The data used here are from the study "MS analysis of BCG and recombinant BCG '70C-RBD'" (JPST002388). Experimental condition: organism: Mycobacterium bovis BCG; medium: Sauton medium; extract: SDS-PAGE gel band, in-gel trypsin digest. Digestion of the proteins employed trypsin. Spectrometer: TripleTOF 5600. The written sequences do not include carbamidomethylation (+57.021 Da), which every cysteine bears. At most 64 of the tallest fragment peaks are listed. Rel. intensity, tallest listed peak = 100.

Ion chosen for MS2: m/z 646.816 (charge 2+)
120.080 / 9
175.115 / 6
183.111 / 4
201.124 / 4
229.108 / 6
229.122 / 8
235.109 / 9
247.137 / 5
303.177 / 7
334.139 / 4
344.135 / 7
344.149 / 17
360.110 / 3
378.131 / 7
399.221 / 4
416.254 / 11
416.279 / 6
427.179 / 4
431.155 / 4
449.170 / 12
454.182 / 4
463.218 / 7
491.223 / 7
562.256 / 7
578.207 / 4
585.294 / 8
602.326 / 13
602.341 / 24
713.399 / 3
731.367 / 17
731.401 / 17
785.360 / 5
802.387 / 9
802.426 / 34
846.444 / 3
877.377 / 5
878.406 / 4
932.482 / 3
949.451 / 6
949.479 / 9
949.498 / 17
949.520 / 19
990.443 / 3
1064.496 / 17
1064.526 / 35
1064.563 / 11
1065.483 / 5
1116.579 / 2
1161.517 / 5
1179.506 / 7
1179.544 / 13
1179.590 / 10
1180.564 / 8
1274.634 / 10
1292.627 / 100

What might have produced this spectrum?
IDDFAEWLQR
Posterior probability: 99%

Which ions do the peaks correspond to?
120.080 → imm. F
175.115 → y1
201.124 → a2
229.122 → b2
303.177 → y2
334.139 → int(DFA)
344.149 → b3
378.131 → int(DDF)
416.254 → y3
449.170 → int(DDFA)
463.218 → a4
491.223 → b4
562.256 → b5
602.341 → y4
713.399 → y5-18
731.367 → y5
802.426 → y6
877.377 → b7
932.482 → y7-17
949.498 → y7
990.443 → b8
1064.526 → y8
1161.517 → y9-18
1179.544 → y9
1180.564 → y9 isotope
1292.627 → parent

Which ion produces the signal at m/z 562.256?
m/z 562.256 = b5; the first 5 residues (IDDFA), charge 1+.

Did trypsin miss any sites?
Zero missed sites.